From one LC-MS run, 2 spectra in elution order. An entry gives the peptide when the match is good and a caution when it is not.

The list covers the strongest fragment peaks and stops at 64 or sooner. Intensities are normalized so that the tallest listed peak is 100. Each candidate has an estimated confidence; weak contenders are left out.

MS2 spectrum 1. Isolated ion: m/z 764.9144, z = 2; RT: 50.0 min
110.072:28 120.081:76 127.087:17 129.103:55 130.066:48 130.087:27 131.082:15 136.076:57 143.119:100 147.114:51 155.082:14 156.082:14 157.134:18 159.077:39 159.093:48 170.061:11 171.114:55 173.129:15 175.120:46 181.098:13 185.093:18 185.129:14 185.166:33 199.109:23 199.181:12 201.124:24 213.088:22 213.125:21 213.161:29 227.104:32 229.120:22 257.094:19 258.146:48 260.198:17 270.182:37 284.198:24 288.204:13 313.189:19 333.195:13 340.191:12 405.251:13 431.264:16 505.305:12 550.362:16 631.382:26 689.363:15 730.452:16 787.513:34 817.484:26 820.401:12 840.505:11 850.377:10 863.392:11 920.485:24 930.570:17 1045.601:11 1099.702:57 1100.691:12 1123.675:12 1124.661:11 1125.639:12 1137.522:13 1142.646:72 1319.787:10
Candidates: unidentified
Precursor neutral mass: 1527.814 Da

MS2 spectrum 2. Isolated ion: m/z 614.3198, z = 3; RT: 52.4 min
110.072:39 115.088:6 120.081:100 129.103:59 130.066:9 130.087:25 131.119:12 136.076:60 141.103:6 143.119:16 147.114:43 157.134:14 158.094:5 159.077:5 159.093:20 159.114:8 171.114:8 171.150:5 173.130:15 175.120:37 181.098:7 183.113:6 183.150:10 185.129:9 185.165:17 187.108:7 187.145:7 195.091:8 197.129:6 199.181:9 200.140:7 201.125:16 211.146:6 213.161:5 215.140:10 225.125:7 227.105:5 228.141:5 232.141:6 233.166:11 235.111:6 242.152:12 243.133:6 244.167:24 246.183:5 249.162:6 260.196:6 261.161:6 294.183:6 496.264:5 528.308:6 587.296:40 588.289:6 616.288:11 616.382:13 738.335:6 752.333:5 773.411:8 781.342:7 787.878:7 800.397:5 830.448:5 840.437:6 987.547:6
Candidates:
  LQTDVYNTLRDEFVK (tentative, 55%)
  something else (tentative, 45%)
Precursor neutral mass: 1839.938 Da
What each peak is:
- F immonium, 120.081
- y1-H2O, 129.103
- y1-NH3, 130.087
- Y immonium, 136.076
- y1, 147.114
- y3++, 197.129
- b2-NH3, 225.125
- b2, 242.152
- y2, 246.183

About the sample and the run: Proteolytic enzyme: trypsin. Fragmentation = HCD.